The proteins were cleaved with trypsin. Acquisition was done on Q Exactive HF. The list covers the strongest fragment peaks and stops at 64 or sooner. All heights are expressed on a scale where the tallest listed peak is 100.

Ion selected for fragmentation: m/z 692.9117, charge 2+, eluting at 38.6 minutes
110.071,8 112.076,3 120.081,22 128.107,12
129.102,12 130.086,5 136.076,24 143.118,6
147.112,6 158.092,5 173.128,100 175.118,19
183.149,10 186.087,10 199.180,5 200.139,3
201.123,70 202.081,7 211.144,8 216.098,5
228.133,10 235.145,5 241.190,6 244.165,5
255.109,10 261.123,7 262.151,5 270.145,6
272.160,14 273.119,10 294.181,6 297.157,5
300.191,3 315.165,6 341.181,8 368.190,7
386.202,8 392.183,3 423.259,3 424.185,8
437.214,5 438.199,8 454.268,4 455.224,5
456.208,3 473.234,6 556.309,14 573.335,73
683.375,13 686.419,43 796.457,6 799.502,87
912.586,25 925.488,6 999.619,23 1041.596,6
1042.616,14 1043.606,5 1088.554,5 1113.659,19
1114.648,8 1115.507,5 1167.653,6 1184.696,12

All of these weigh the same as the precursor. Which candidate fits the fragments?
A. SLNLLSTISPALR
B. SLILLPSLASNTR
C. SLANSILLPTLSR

Answer: C
Matched ions (b and y): 4 for A, 3 for B and 13 for C.

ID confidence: 0.99
Matched peaks: 158.09 is y(1)-NH3; 173.13 is a(2); 175.12 is y(1); 183.15 is int. LP-CO; 186.09 is int. AN; 201.12 is b(2); 202.08 is int. NS; 211.14 is int. LP; 244.17 is a(3); 255.11 is int. ANS-H2O; 262.15 is y(2); 272.16 is b(3); 273.12 is int. ANS; 297.16 is int. NSI-H2O; 315.17 is int. NSI; 368.19 is b(4)-H2O; 386.20 is b(4); 455.22 is b(5)-H2O; 456.21 is b(5)-NH3; 473.23 is b(5); 556.31 is y(5)-NH3; 573.34 is y(5); 686.42 is y(6); 799.50 is y(7); 912.59 is y(8); 999.62 is y(9); 1113.66 is y(10); 1184.70 is y(11)